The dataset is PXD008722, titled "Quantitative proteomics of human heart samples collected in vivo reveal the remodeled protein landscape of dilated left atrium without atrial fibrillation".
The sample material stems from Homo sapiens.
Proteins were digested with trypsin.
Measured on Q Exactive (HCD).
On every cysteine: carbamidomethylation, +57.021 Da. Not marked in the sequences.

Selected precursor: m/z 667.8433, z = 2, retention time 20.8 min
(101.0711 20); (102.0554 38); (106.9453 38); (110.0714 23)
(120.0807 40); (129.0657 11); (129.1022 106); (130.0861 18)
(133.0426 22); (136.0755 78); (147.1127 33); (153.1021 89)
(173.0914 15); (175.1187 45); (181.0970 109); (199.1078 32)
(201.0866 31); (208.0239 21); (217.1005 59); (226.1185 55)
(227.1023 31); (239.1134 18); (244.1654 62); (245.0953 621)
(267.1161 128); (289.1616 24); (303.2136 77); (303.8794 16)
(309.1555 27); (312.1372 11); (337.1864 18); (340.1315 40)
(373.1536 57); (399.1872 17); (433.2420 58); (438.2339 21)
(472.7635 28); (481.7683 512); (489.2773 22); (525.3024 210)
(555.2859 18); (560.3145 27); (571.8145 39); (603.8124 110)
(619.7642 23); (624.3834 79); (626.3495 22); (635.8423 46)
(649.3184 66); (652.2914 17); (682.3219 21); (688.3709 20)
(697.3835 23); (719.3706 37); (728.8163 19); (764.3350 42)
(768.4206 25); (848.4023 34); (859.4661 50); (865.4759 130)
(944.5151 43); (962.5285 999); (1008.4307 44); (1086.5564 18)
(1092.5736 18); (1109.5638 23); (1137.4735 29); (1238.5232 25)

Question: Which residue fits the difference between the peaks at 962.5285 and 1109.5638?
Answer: The interval measures 147.0353 and matches methionine (M) with oxidation, residue mass 147.0354.

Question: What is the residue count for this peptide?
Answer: It contains 14 residues.

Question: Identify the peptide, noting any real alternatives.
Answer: GAPM(ox)PPAATPPSPK [firm, 99%]

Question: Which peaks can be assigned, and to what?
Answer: 147.11 = y1, 244.17 = y2, 525.30 = y5, 626.35 = y6, 697.38 = y7, 768.42 = y8, 865.48 = y9, 433.24 = y9++, 962.53 = y10, 481.77 = y10++, 1109.56 = y11, 555.29 = y11++, 603.81 = y12++, 129.07 = b2, 226.12 = b3, 373.15 = b4, 129.10 = y1-H2O, 130.09 = y1-NH3, 944.52 = y10-H2O, 472.76 = y10-H2O++, 571.81 = y12-CH4SO++, 309.16 = b4-CH4SO, 101.07 = a2, 635.84 = p-CH4SO++, 173.09 = int AT, 181.10 = int TP-H2O, 199.11 = int TP, 217.10 = int PM(ox)-CO, 245.10 = int PM(ox), 337.19 = int PPAA, 438.23 = int PPAAT

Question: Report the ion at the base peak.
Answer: The signal at m/z 962.5285 is annotated y10: the last 10 residues (PPAATPPSPK), charge 1+.

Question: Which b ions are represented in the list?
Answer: b2, b3 and b4.

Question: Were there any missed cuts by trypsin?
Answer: Missed sites: 0.

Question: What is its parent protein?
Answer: Nascent polypeptide-associated complex subunit alpha, muscle-specific form (NACA, E9PAV3), residues 1101 to 1114.